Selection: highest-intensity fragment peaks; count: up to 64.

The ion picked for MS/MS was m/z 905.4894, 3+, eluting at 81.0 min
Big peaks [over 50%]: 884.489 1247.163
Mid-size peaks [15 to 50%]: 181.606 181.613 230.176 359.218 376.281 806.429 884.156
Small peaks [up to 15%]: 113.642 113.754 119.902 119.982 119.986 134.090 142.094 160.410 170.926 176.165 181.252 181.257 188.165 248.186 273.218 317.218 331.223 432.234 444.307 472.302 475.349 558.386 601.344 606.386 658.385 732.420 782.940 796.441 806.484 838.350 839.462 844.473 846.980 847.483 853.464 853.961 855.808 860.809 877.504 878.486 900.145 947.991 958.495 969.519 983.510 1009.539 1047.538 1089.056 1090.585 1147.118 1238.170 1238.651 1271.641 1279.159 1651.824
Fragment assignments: 376.281 = y1 +K(tmt), 475.349 = y2 +V, 606.386 = y3 +M, 1009.539 = y7, 359.218 = b1 +(tmt)-E, 472.302 = b2 +I, 601.344 = b3 +E, 958.495 = b6 +LED, 658.385 = b7(2+) +K(tmt), 796.441 = b9(2+) +FE, 853.464 = b10(2+) +N, 331.223 = a1, 444.307 = a2, 884.156 = parent-CH4SO(3+)
Best match: (tmt)-EIELEDK(tmt)FENM(ox)GAQMVK(tmt)
Assignment confidence: moderate
Could also be: (tmt)-EIELEDK(tmt)FENMGAQM(ox)VK(tmt), very low
Protein match: Chaperonin GroEL (groEL, P0A6F7); Taxon: Escherichia coli; Observed mass: 2713.446 Da

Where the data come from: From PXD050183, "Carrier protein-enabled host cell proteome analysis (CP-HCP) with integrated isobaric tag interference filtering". The biological source of the sample is Escherichia coli. DH5-alpha E. coli grown in LB, lysed, trypsin-digested, TMT-labelled and multiplexed with varying carrier proteome and BSA; analysed on Orbitrap Fusion by data-dependent MS2 or SPS-MS3 with real-time search. The sample: strain: DH5-alpha; material: cell lysate digest; medium: LB broth. Enzyme used for proteolysis: trypsin. Instrument and fragmentation method: Orbitrap Fusion, HCD.